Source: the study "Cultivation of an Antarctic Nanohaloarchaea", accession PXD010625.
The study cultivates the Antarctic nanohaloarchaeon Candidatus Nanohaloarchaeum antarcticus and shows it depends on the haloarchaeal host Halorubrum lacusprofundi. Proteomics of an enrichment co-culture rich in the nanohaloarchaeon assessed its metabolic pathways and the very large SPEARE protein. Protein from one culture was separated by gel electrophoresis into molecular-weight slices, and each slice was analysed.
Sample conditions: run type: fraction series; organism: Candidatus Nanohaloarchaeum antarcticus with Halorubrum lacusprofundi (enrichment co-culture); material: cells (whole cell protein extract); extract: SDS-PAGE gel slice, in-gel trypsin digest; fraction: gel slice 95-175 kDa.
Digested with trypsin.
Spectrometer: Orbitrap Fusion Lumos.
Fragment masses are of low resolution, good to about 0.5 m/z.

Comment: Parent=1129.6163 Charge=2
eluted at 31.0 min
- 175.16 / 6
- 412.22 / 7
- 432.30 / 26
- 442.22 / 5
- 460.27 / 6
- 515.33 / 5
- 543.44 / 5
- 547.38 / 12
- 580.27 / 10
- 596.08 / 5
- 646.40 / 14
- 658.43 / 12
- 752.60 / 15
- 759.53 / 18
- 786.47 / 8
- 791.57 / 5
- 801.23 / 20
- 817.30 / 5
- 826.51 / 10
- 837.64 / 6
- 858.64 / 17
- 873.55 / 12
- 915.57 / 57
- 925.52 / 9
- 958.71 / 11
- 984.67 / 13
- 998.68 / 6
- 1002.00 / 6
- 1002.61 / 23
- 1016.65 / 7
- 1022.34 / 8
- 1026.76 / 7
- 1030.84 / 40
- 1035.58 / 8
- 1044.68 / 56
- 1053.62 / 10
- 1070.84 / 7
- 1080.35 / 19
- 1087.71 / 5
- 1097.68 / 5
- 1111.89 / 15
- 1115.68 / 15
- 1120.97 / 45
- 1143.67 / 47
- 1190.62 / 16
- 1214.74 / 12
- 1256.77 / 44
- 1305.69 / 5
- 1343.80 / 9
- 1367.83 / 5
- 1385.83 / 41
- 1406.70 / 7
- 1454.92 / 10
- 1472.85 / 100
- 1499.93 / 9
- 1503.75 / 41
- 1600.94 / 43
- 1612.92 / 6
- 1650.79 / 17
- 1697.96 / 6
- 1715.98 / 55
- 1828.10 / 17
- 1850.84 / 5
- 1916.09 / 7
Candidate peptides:
  VVGSSIDKSELVEGVIVDKER (prob. 0.99)
Mods: none; Chemical formula: C97H168N26O35; Theoretical neutral mass: 2257.2165 Da; Precursor error: +0.7 ppm; Explained intensity: 78%; Backbone bonds with an ion: 17 of 20; Measured neutral mass: 2257.218 Da; Residues whose order the peaks leave open: S5-I6, G14-V15, K19-E20
Explained peaks: 1472.85 [y13] | 915.57 [y8] | 1044.68 [y9] | 1715.98 [y15] | 1143.67 [y10] | 1120.97 [prec-H2O++] | 1256.77 [y11] | 1600.94 [y14] | 1385.83 [y12] | 1030.84 [y19++] | 432.30 [y3] | 1002.61 [b10] | 801.23 [y14++] | 1080.35 [y20++] | 759.53 [y6] | 858.64 [y7 or y15++] | 1115.68 [b11] | 646.40 [y5] | 984.67 [b10-H2O] | 1214.74 [b12] | 873.55 [b9] | 547.38 [y4] | 658.43 [b7] | 958.71 [y17++] | 1454.92 [y13-H2O] | 1343.80 [b13] | 1499.93 [b15] | 786.47 [b8] | 1916.09 [y17] | 412.22 [b5-H2O] | 1026.76 [y9-H2O] | 1697.96 [y15-H2O] | 1612.92 [b16] | 175.16 [y1] | 1002.00 [y18++] | 1097.68 [b11-H2O] | 515.33 [a6] | 1087.71 [a11] | 543.44 [b6] | 1367.83 [y12-H2O]